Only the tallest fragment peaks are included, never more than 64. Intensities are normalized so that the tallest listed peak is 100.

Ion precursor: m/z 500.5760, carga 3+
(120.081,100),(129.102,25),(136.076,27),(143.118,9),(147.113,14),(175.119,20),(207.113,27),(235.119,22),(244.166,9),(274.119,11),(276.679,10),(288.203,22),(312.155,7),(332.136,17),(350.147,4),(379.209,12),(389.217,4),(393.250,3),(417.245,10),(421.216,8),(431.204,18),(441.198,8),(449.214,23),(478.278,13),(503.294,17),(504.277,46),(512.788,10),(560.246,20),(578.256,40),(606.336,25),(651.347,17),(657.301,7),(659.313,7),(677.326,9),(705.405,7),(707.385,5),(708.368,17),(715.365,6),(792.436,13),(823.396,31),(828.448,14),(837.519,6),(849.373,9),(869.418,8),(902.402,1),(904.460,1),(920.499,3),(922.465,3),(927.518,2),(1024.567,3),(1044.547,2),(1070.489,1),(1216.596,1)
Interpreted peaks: y1 175.119, y2 288.203, y3 417.245, y4 504.277, y5 651.347, y6 708.368, y7 823.396, y8 922.465, b2 235.119, b3 350.147, b4 449.214, b5 578.256, b6 677.326, b8 849.373, y8-H2O 904.460, b3-H2O 332.136, b4-H2O 431.204, b5-H2O 560.246, b6-H2O 659.313, a4 421.216, int PDV 312.155, int PDVE 441.198, imm(F) 120.081
Peptide: HPDVEVDGFSELR (prob. 99%)
Modifications: none
Formula: C65H98N18O23
Error: +0.6 ppm
Cleavages seen: 11 of 12
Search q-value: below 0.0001
Organism: Homo sapiens
Observed mass: 1498.706 Da
Stretches of unproven order: H1-P2

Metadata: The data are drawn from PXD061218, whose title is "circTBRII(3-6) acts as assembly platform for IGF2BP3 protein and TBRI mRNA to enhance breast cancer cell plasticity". The origin of the sample is Homo sapiens. Sample details: strain: MDA-MB-231; material: cell lysate; extract: RNA pull-down with biotinylated antisense probe, on-bead tryptic digest. Digest: trypsin. Spectra were recorded on Orbitrap Exploris 480 using HCD fragmentation.